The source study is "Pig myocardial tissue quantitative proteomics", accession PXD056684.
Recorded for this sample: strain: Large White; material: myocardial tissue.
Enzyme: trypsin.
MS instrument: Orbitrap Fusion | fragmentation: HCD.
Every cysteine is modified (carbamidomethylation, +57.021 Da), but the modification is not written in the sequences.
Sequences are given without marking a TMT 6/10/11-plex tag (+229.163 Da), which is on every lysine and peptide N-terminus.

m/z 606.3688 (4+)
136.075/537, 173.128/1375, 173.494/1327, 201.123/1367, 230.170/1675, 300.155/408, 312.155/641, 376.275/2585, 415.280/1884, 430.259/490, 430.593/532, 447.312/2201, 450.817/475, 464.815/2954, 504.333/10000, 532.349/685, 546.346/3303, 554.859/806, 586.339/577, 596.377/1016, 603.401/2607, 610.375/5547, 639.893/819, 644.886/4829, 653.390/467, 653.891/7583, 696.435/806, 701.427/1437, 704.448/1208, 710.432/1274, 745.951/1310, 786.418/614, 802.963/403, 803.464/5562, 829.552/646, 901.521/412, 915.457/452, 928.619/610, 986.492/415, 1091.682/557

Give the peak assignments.
376.275 is y(1)+, 447.312 is y(2)+, 504.333 is y(3)+, 603.401 is y(4)+, 704.448 is y(5)+, 829.552 is b(3)+, 415.280 is b(3)++, 928.619 is b(4)+, 464.815 is b(4)++, 1091.682 is b(5)+, 546.346 is b(5)++, 610.375 is b(6)++, 653.891 is b(7)++, 710.432 is b(8)++, 745.951 is b(9)++, 803.464 is b(10)++, 644.886 is b(7)-H2O++, 701.427 is b(8)-H2O++, 901.521 is b(12)-H2O++, 173.128 is int SI-CO, 201.123 is int SI, 300.155 is int IAD, 136.075 is imm Y, 230.170 is intact tag

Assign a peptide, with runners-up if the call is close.
KLEVYQSIADLTVGAK
Conf.: very strong

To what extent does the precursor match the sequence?
A theoretical m/z of 606.3686 puts the error at +0.4 ppm.